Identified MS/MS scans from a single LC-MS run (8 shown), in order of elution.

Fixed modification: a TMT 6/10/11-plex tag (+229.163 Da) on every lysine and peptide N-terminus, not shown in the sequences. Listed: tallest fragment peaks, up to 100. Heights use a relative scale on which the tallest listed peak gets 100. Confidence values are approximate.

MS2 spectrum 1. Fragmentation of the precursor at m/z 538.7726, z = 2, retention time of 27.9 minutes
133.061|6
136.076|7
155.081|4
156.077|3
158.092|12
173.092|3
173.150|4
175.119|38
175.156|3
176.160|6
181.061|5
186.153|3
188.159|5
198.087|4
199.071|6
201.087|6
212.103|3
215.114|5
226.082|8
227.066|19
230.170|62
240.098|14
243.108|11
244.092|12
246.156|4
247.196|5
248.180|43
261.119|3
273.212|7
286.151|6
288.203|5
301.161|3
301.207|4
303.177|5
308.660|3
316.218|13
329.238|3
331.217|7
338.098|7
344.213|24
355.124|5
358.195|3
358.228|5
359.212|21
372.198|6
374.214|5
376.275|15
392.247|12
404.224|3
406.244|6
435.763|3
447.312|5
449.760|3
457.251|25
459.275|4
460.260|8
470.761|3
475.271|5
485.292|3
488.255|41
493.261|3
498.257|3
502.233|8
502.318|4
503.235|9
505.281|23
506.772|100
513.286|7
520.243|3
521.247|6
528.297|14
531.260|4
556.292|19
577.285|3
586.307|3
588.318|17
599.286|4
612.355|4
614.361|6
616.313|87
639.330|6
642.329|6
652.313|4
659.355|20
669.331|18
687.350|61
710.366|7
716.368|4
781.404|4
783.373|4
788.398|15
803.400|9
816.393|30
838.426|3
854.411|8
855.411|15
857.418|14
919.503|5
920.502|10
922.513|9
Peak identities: 175.119: y_1; 303.177: y_3; 374.214: y_4; 521.247: y_5; 344.213: b_1; 556.292: b_3; 158.092: y_1-NH3; 215.114: y_2-NH3; 286.151: y_3-NH3; 457.251: y_5-CH4SO; 669.331: y_7-CH4SO; 639.330: b_4-CH4SO; 710.366: b_5-CH4SO; 781.404: b_6-CH4SO; 838.426: b_7-CH4SO; 316.218: a_1; 528.297: a_3; 506.772: parent-CH4SO²⁺; 230.170: whole tag
Match: NPDM[Oxidation]AAGR
Posterior probability: 90%

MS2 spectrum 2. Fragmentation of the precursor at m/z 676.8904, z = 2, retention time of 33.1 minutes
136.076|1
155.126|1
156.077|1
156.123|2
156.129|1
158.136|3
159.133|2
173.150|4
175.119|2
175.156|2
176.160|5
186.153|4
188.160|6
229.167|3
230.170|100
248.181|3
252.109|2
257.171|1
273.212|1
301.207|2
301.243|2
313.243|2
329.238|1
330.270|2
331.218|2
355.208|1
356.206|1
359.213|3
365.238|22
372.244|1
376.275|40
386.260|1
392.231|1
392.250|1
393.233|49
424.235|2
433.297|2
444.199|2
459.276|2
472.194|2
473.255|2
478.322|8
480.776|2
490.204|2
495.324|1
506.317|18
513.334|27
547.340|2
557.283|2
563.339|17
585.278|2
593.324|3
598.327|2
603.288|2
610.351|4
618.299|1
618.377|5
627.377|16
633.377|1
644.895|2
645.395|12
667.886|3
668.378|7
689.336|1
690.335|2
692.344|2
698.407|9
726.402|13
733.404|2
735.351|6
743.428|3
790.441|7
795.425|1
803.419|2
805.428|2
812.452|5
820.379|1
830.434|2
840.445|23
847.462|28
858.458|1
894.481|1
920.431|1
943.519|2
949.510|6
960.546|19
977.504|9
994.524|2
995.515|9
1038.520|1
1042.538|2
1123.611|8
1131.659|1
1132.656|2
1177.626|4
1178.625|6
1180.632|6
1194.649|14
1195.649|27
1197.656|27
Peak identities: 376.275: y_1; 513.334: y_2; 627.377: y_3; 790.441: y_4; 847.462: y_5; 424.235: y_5²⁺; 960.546: y_6; 480.776: y_6²⁺; 393.233: b_1; 506.317: b_2; 563.339: b_3; 726.402: b_4; 840.445: b_5; 977.504: b_6; 495.324: y_2-H2O; 610.351: y_3-NH3; 830.434: y_5-NH3; 943.519: y_6-NH3; 365.238: a_1; 478.322: a_2; 698.407: a_4; 812.452: a_5; 949.510: a_6; 667.886: parent-H2O²⁺; 668.378: parent-NH3²⁺; 252.109: int(NH); 472.194: int(GYNH); 136.076: immonium Y; 230.170: whole tag
Match: YIGYNHK
Posterior probability: 99%

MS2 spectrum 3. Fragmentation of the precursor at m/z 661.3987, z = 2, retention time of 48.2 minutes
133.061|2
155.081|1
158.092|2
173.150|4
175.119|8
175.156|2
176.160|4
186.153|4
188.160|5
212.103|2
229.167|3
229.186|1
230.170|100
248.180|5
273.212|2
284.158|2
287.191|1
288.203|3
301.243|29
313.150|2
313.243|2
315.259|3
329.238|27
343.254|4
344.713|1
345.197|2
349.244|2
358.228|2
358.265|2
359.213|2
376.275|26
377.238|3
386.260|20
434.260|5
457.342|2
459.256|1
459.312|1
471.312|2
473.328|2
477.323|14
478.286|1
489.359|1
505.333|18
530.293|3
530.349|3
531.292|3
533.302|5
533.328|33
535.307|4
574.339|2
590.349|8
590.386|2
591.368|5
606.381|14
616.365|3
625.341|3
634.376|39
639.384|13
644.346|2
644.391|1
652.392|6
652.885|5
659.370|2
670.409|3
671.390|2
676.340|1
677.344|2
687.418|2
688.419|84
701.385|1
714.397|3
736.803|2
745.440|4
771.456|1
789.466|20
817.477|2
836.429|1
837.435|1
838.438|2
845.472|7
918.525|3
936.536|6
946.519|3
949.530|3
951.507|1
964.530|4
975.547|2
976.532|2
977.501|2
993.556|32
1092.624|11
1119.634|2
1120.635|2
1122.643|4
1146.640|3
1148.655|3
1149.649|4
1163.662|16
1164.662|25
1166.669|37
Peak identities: 376.275: y_1; 477.323: y_2; 591.368: y_3; 688.419: y_4; 344.713: y_4²⁺; 789.466: y_5; 936.536: y_6; 993.556: y_7; 329.238: b_1; 386.260: b_2; 533.328: b_3; 634.376: b_4; 845.472: b_6; 946.519: b_7; 459.312: y_2-H2O; 574.339: y_3-NH3; 670.409: y_4-H2O; 671.390: y_4-NH3; 771.456: y_5-H2O; 918.525: y_6-H2O; 975.547: y_7-H2O; 976.532: y_7-NH3; 616.365: b_4-H2O; 301.243: a_1; 358.265: a_2; 505.333: a_3; 606.381: a_4; 817.477: a_6; 652.392: parent-H2O²⁺; 652.885: parent-NH3²⁺; 212.103: int(PN); 313.150: int(TPN); 230.170: whole tag
Match: VGFTPNTK
Posterior probability: 99%

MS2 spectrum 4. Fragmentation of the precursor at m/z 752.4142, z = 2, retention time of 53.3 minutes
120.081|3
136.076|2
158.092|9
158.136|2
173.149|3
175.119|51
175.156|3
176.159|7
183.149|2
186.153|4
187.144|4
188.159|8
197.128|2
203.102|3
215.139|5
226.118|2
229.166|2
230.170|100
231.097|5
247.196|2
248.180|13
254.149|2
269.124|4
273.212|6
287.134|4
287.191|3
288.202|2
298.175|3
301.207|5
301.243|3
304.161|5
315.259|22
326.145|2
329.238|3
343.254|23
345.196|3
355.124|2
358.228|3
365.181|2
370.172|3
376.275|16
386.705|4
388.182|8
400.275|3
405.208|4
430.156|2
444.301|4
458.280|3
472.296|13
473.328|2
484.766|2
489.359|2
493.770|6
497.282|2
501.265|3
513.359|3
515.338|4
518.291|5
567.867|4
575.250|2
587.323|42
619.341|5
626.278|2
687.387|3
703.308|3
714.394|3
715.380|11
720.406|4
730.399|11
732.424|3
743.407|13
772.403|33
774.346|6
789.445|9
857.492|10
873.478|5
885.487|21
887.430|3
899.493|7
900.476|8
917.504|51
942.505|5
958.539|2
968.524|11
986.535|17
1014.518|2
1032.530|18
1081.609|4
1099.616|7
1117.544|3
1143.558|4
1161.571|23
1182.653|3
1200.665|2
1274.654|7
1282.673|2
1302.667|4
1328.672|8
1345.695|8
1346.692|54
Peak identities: 175.119: y_1; 304.161: y_2; 405.208: y_3; 518.291: y_4; 619.341: y_5; 732.424: y_6; 789.445: y_7; 917.504: y_8; 1032.530: y_9; 1161.571: y_10; 343.254: b_1; 472.296: b_2; 587.323: b_3; 715.380: b_4; 772.403: b_5; 885.487: b_6; 986.535: b_7; 1099.616: b_8; 1200.665: b_9; 158.092: y_1-NH3; 287.134: y_2-NH3; 388.182: y_3-NH3; 501.265: y_4-NH3; 899.493: y_8-H2O; 900.476: y_8-NH3; 1014.518: y_9-H2O; 1143.558: y_10-H2O; 968.524: b_7-H2O; 1081.609: b_8-H2O; 1182.653: b_9-H2O; 315.259: a_1; 444.301: a_2; 687.387: a_4; 857.492: a_6; 958.539: a_7; 743.407: parent-H2O²⁺; 187.144: int(LT-CO); 197.128: int(LT-H2O); 203.102: int(TE-CO); 215.139: int(LT); 231.097: int(TE); 430.156: int(EDQG); 230.170: whole tag
Match: IEDQGLTLTER
Posterior probability: 99%

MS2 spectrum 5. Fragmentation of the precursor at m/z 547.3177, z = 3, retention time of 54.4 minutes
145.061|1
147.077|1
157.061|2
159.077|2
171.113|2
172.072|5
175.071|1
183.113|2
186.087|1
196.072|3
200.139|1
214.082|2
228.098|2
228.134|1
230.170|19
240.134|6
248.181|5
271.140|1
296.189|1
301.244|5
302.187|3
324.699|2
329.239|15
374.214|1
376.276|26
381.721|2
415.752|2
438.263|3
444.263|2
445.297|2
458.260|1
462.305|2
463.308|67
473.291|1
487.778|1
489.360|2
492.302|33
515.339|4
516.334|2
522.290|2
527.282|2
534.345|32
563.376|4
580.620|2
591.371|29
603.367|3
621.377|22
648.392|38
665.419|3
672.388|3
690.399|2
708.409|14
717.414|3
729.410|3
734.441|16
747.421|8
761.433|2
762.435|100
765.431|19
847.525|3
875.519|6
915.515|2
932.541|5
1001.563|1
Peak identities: 376.276: y_1; 463.308: y_2; 534.345: y_3; 621.377: y_4; 708.409: y_5; 765.431: y_6; 329.239: b_1; 492.302: b_2; 591.371: b_3; 648.392: b_4; 762.435: b_5; 875.519: b_6; 932.541: b_7; 445.297: y_2-H2O; 516.334: y_3-H2O; 603.367: y_4-H2O; 302.187: y_4-H2O²⁺; 690.399: y_5-H2O; 747.421: y_6-H2O; 374.214: y_6-H2O²⁺; 487.778: y_8-H2O²⁺; 915.515: b_7-NH3; 1001.563: b_8-H2O; 301.244: a_1; 563.376: a_3; 734.441: a_5; 847.525: a_6; 145.061: int(GS); 147.077: int(SS-CO); 157.061: int(SS-H2O); 159.077: int(SA); 171.113: int(LG); 172.072: int(GN); 175.071: int(SS); 200.139: int(NL-CO); 228.134: int(NL); 271.140: int(VGN); 230.170: whole tag
Match: VYVGNLGSSASK
Posterior probability: 99%

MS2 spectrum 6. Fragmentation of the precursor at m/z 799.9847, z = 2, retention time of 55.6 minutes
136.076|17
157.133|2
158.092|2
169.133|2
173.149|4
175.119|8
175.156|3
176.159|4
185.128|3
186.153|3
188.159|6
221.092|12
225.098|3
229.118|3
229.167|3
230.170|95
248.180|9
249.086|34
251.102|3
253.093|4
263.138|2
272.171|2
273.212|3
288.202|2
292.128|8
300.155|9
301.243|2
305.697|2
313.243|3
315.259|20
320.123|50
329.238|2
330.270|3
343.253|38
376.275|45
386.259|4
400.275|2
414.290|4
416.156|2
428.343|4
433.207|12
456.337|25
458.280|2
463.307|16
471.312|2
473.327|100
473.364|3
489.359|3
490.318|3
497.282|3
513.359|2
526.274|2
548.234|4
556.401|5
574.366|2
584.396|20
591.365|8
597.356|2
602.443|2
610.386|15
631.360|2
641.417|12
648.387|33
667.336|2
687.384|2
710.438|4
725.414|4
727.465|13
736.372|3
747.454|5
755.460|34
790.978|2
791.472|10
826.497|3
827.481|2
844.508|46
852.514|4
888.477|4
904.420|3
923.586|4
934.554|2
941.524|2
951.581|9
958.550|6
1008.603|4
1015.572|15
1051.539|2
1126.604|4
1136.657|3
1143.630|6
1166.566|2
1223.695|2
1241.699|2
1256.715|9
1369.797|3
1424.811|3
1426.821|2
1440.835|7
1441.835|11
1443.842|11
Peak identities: 376.275: y_1; 463.307: y_2; 591.365: y_3; 648.387: y_4; 747.454: y_5; 844.508: y_6; 958.550: y_7; 1015.572: y_8; 1143.630: y_9; 1256.715: y_10; 343.253: b_1; 456.337: b_2; 584.396: b_3; 641.417: b_4; 755.460: b_5; 852.514: b_6; 951.581: b_7; 1008.603: b_8; 1136.657: b_9; 1223.695: b_10; 631.360: y_4-NH3; 826.497: y_6-H2O; 827.481: y_6-NH3; 941.524: y_7-NH3; 1126.604: y_9-NH3; 934.554: b_7-NH3; 315.259: a_1; 428.343: a_2; 556.401: a_3; 727.465: a_5; 923.586: a_7; 790.978: parent-H2O²⁺; 791.472: parent-NH3²⁺; 230.170: whole tag
Match: LLQGNPVGQSK
Posterior probability: 99%

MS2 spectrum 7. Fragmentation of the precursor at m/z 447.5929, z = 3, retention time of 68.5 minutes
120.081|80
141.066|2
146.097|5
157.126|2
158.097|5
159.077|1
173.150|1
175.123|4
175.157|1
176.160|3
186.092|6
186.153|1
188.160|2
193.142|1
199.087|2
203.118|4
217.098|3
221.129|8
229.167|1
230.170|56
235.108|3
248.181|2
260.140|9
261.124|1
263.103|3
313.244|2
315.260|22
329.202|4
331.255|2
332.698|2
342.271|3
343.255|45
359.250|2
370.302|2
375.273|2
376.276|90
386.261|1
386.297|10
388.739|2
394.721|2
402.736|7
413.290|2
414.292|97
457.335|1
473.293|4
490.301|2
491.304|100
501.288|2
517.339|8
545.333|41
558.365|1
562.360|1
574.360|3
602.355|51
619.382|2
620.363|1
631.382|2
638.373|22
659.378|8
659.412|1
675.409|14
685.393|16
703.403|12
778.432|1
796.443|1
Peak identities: 376.276: y_1; 491.304: y_2; 638.373: y_3; 796.443: y_5; 343.255: b_1; 414.292: b_2; 545.333: b_3; 602.355: b_4; 703.403: b_5; 359.250: y_1-NH3; 473.293: y_2-H2O; 620.363: y_3-H2O; 778.432: y_5-H2O; 685.393: b_5-H2O; 315.260: a_1; 386.297: a_2; 517.339: a_3; 574.360: a_4; 675.409: a_5; 141.066: int(GT-H2O); 159.077: int(GT); 235.108: int(FD-CO); 263.103: int(FD); 120.081: immonium F; 230.170: whole tag
Match: IAMGTFDK
Posterior probability: 99%

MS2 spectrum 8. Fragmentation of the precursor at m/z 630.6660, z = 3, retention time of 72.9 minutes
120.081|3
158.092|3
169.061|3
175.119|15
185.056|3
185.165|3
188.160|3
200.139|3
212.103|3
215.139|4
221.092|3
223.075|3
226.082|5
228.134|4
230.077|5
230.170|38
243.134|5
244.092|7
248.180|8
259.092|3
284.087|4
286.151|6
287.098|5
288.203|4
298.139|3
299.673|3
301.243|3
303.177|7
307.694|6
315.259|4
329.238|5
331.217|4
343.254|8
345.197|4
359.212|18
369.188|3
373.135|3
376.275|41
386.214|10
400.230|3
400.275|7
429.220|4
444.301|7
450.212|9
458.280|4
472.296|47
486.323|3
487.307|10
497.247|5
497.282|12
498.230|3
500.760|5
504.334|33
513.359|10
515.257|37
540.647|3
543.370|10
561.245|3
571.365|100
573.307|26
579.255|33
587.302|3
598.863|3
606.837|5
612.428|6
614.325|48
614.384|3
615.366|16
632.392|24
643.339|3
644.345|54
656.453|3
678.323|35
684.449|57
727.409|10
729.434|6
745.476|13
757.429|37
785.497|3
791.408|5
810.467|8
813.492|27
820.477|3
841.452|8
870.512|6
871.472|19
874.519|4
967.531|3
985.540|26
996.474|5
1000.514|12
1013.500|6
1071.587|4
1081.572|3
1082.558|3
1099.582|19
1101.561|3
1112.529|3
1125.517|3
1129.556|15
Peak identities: 175.119: y_1; 303.177: y_2; 450.212: y_3; 579.255: y_4; 678.323: y_5; 791.408: y_6; 359.212: b_1; 472.296: b_2; 571.365: b_3; 684.449: b_4; 813.492: b_5; 870.512: b_6; 985.540: b_7; 1099.582: b_8; 158.092: y_1-NH3; 286.151: y_2-NH3; 386.214: y_3-CH4SO; 515.257: y_4-CH4SO; 561.245: y_4-H2O; 614.325: y_5-CH4SO; 727.409: y_6-CH4SO; 841.452: y_7-CH4SO; 1013.500: y_9-CH4SO; 967.531: b_7-H2O; 1081.572: b_8-H2O; 1082.558: b_8-NH3; 331.217: a_1; 444.301: a_2; 543.370: a_3; 656.453: a_4; 785.497: a_5; 1071.587: a_8; 287.098: int(GDN); 230.170: whole tag
Match: ELVLEGDNLVEM[Oxidation]QR
Posterior probability: 99%

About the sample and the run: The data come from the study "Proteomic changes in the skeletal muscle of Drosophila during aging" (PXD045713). The specimen is from Drosophila melanogaster. Proteolytic enzyme: trypsin. MS/MS on Orbitrap Fusion, fragmentation by HCD.